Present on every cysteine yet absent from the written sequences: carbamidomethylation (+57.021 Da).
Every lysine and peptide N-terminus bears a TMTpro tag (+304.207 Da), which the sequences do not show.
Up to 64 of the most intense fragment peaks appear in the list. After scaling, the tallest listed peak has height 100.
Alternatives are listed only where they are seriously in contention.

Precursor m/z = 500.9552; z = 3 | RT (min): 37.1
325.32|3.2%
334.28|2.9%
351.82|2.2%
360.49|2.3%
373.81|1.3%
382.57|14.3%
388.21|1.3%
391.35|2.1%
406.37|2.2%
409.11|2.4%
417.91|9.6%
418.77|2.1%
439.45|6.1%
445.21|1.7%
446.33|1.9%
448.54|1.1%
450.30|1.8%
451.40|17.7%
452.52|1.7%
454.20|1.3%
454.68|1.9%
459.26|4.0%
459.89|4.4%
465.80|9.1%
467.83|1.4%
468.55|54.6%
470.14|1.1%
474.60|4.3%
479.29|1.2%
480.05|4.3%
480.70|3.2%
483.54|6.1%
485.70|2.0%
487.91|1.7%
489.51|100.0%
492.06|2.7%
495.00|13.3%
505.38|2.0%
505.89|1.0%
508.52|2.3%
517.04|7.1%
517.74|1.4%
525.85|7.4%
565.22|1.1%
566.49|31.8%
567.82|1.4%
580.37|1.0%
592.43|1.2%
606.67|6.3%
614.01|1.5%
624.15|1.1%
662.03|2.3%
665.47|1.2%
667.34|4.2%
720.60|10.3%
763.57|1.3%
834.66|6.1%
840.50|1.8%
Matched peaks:
  382.57 y4-H2O++
  391.35 y4++
  406.37 b1+
  417.91 b5++
  451.40 y1+
  452.52 y1+ 13C
  468.55 b6++
  495.00 parent-H2O+++
  505.38 b2+
  566.49 y2+
  606.67 b3+
  720.60 b4+
  834.66 b5+
Best candidate: TVTNNTDK
Reliability: 99%
Competing matches: n/a
Molecular formula: C51[13C]14H111N13[15N]4O22; Theoretical neutral mass: 1499.8441 Da; Explained intensity: 44%; Bonds covered: 7 of 7; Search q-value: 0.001; Protein match: S-arrestin (Sag, P20443); Residues: 226-233; Residues whose order the peaks leave open: none

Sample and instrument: Sample origin: Mus musculus. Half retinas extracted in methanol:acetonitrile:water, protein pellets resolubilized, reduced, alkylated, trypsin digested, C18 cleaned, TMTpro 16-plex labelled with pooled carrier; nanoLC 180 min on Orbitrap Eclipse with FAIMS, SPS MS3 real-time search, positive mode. Proteins were digested with trypsin. Instrument: Orbitrap Eclipse (fragmentation by CID). Fragments were measured at unit resolution, so match them within 0.5 m/z.